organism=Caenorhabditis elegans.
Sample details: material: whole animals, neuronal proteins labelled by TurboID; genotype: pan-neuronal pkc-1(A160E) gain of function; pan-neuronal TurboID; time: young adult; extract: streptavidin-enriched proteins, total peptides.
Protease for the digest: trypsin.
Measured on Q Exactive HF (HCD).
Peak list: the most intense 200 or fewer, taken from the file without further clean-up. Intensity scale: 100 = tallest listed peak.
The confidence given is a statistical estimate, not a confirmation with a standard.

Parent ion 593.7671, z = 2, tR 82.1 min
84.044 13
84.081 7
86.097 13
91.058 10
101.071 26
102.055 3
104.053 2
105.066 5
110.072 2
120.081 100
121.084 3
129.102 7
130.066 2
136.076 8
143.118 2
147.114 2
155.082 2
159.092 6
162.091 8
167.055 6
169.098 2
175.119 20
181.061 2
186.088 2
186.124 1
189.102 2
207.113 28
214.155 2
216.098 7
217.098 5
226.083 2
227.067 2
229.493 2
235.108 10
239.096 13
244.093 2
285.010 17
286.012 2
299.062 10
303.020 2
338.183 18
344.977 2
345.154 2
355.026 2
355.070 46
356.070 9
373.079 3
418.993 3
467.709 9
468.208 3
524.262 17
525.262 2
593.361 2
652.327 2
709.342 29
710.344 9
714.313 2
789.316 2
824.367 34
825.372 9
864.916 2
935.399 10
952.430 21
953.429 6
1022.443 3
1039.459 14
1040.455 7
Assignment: FSQDGQWYR (near certain)
Modified residues: none | Formula: C54H71N15O16 | Cleavages seen: 7 of 8 | Organism: Caenorhabditis elegans
Matched peaks: imm F 120.081, y6 824.367, y5 709.342, a2 207.113, imm Q 101.071, y7 952.430, y1 175.119, y2 338.183, y3 524.262, y8 1039.459, imm Q-17 84.044, b2 235.108, y7-17 935.399, y6 isotope 825.372, y5 isotope 710.344, y7-18^2+ 467.709, imm Y 136.076, int(SQ) 216.098, y8 isotope 1040.455, imm W 159.092, y7 isotope 953.429, b2-18 217.098, y7-18^2+ isotope 468.208, imm F isotope 121.084, b3-18 345.154, int(GQ) 186.088, int(QD) 244.093, y3 isotope 525.262